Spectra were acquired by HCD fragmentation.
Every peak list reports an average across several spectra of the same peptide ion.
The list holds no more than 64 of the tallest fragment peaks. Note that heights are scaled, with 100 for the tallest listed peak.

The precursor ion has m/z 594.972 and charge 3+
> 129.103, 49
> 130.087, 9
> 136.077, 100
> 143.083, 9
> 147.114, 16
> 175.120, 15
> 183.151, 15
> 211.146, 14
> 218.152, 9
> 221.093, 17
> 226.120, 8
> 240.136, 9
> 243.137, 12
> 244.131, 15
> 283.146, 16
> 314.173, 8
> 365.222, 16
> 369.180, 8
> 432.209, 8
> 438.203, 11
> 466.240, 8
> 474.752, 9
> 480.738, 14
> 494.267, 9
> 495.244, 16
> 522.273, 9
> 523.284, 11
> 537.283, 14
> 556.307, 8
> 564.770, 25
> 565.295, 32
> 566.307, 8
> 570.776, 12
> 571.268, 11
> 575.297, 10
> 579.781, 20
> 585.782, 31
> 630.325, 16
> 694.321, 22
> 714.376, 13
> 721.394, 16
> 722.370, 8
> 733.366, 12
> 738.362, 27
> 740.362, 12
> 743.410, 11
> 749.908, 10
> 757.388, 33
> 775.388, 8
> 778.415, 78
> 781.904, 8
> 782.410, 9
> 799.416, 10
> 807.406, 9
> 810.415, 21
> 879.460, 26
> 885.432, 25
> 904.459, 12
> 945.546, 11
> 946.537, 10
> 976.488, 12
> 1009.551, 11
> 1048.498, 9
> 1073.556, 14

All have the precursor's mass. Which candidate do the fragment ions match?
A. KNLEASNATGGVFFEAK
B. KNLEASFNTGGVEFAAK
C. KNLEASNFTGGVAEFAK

Select C (KNLEASNFTGGVAEFAK). Matched b and y ions by option: 8 for A, 11 for B and 13 for C.

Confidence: 0.99
Ions assigned:
m/z 147.11: y1
m/z 218.15: y2
m/z 365.22: y3
m/z 494.27: y4
m/z 565.30: y5
m/z 283.15: y5²⁺
m/z 721.39: y7
m/z 778.42: y8
m/z 879.46: y9
m/z 570.78: y11²⁺
m/z 243.14: b4²⁺
m/z 556.31: b5
m/z 757.39: b7
m/z 904.46: b8
m/z 129.10: y1-H2O
m/z 130.09: y1-NH3
m/z 226.12: b2-NH3
m/z 740.36: b7-NH3
m/z 314.17: int(LEA)
m/z 566.31: y5 isotope